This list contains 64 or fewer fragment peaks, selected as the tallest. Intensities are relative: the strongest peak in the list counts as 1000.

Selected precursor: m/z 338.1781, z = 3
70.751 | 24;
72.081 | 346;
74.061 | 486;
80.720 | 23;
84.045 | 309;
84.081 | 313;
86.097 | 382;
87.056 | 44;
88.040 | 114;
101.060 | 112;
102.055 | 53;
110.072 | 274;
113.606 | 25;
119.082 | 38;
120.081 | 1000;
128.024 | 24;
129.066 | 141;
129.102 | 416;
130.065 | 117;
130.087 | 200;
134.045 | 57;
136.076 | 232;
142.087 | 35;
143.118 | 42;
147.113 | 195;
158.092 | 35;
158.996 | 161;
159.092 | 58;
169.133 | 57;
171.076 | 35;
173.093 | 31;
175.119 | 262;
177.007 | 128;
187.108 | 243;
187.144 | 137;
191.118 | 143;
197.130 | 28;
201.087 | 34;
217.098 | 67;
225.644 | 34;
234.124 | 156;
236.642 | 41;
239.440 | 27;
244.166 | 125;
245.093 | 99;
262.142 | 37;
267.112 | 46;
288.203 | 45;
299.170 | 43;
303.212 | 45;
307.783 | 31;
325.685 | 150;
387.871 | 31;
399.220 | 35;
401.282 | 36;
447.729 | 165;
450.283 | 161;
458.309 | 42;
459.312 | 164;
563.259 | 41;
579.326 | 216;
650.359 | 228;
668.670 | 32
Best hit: TNFAEFKR (0.99)
Formula: C46H69N13O13; Precursor neutral mass: 1011.512 Da
Peak labels: [(120.081, "Imm-F"), (74.061, "a1"), (84.081, "Imm-K-17"), (84.045, "Imm-E-18"), (175.119, "y1"), (650.359, "y5"), (579.326, "y4"), (447.729, "y7-17^2"), (450.283, "y3"), (325.685, "y5^2"), (102.055, "Imm-E"), (303.212, "y2"), (87.056, "Imm-N"), (399.220, "y6^2"), (158.092, "y1-17"), (225.644, "y3^2")]

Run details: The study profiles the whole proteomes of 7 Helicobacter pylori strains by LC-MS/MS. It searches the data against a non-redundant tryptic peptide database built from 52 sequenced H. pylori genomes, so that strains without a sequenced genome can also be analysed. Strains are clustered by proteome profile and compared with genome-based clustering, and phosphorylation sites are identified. Recorded for this sample: organism: Helicobacter pylori. The sample was digested using trypsin.